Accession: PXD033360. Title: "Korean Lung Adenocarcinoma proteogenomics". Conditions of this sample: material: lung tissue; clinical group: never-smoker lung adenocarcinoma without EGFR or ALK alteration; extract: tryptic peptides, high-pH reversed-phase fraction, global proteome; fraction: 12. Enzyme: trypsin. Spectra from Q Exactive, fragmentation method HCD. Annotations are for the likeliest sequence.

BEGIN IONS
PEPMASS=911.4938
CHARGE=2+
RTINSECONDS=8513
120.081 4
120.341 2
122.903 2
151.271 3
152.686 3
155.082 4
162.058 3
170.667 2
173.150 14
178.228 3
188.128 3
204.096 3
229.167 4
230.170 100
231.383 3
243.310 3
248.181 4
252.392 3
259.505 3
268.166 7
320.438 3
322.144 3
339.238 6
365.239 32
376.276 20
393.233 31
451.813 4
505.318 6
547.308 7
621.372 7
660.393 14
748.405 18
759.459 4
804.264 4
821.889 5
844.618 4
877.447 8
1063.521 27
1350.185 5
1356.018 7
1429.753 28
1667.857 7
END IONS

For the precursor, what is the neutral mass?
1820.973 Da, where the mass equals 2 times (m/z − 1.00728).

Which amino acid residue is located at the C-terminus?
Lysine (K)

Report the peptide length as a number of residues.
It has 11 residues.

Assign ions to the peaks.
- 230.170: cleaved tag
- 365.239: a1
- 393.233: b1
- 1429.753: y10
- 1063.521: y6
- 376.276: y1
- 748.405: y4
- 660.393: b4
- 877.447: y5
- 268.166: PGL internal
- 547.308: b3
- 505.318: y2
- 759.459: b5
- 155.082: PG internal

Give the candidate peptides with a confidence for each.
{"(+229.16)-YPGLVWENEEK(+229.16)": 0.99}

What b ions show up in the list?
b1, b3, b4 and b5.